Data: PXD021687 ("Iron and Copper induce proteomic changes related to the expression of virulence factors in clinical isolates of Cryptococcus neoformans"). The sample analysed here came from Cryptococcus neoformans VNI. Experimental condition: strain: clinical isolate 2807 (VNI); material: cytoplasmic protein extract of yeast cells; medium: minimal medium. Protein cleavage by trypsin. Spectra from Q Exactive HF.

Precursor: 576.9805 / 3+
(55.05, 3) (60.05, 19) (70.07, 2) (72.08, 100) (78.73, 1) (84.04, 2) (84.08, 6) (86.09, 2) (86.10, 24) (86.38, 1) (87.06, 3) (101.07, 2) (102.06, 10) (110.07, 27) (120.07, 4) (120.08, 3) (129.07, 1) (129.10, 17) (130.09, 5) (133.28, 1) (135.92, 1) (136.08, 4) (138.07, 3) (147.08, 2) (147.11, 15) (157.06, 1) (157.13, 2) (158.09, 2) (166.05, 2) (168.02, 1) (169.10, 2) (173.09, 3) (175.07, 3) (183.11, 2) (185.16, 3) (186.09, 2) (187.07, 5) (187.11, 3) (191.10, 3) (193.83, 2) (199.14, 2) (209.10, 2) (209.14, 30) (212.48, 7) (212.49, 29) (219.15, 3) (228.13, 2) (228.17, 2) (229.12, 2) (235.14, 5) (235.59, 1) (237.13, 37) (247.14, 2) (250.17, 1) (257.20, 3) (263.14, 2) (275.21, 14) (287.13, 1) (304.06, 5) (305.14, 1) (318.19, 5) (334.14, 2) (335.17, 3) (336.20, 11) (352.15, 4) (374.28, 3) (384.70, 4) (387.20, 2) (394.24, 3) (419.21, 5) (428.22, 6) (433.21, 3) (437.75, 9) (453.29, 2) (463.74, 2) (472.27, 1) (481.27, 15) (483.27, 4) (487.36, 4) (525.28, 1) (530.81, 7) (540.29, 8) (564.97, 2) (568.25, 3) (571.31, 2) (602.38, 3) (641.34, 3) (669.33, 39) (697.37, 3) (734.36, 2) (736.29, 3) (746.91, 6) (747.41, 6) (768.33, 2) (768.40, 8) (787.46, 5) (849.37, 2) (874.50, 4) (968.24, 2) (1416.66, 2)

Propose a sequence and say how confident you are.
HVVFGEVSSGQDLVKK 99%

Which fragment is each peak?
[(60.05, "immonium S"), (72.08, "immonium V"), (84.04, "immonium E-H2O"), (84.08, "immonium K-NH3"), (86.10, "immonium L/I"), (101.07, "immonium Q"), (102.06, "immonium E"), (110.07, "immonium H"), (120.08, "immonium F"), (129.10, "y1-H2O"), (130.09, "y1-NH3"), (147.08, "int. SS-CO"), (147.11, "y1"), (157.06, "int. SS-H2O"), (158.09, "int. GQ-CO"), (169.10, "int. VS-H2O"), (175.07, "int. SS"), (186.09, "int. GQ"), (187.07, "int. GE"), (187.11, "int. VS"), (199.14, "int. VV"), (209.14, "a2"), (219.15, "int. VF-CO"), (228.17, "int. VK"), (229.12, "int. EV"), (237.13, "b2"), (247.14, "int. VF"), (257.20, "y2-H2O"), (275.21, "y2"), (318.19, "b3-H2O"), (334.14, "int. FGE"), (335.17, "b6^2+"), (336.20, "b3"), (374.28, "y3"), (384.70, "b7^2+"), (394.24, "y7^2+"), (419.21, "b8-H2O^2+"), (428.22, "b8^2+"), (433.21, "int. VFGE"), (437.75, "y8^2+"), (472.27, "y9-H2O^2+"), (481.27, "y9^2+"), (483.27, "b4"), (487.36, "y4"), (530.81, "y10^2+"), (540.29, "b5"), (602.38, "y5"), (641.34, "a6"), (669.33, "b6"), (697.37, "y13^2+"), (746.91, "y14^2+"), (747.41, "y14^2+ isotope"), (768.40, "b7"), (787.46, "y7"), (874.50, "y8")]

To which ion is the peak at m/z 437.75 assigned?
Assignment for m/z 437.75: y8^2+, i.e. the last 8 residues (SGQDLVKK), charge 2+.

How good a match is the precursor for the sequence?
The error is -0.6 ppm relative to the theoretical m/z of 576.9808.

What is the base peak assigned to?
m/z 72.08 is due to immonium V, that is, the immonium ion of valine.